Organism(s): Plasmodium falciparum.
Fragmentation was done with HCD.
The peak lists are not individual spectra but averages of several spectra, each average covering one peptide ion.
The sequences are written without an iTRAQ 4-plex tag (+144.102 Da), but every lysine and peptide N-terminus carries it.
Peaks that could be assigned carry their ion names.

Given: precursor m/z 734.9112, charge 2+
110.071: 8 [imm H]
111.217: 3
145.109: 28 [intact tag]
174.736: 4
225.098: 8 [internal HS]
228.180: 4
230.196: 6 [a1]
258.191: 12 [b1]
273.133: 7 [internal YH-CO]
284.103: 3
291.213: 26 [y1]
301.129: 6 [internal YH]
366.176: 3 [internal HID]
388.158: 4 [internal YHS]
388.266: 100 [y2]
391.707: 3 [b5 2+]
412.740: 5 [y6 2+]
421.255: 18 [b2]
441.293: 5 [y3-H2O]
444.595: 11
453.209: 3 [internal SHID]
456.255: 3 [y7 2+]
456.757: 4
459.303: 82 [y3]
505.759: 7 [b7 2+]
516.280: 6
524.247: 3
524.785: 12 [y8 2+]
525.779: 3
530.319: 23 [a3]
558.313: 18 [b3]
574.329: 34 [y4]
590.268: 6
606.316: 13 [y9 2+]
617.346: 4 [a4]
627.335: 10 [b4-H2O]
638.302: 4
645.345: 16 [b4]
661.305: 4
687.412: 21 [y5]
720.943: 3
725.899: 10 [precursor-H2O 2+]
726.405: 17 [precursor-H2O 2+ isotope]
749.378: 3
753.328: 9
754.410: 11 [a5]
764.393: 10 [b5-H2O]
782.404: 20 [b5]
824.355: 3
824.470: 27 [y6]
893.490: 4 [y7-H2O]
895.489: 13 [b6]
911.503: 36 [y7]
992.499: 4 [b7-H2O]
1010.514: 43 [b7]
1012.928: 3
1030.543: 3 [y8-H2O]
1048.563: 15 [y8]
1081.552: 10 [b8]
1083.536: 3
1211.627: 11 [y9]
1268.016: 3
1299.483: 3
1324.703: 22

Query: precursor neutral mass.
That works out to 1467.808 Da: (m/z − 1.00728) × 2.

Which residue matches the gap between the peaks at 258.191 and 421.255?
The gap amounts to 163.064; the matching residue is tyrosine (Y) at residue mass 163.063.

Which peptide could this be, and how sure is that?
IYHSHIDAPK
Chance of being right: 0.99

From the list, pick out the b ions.
b1, b2, b3, b4, b5, b6, b7 and b8.

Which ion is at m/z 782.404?
That peak, m/z 782.404, is b5: the first 5 residues (IYHSH), charge 1+.

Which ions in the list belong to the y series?
y1, y2, y3, y4, y5, y6, y7, y8 and y9.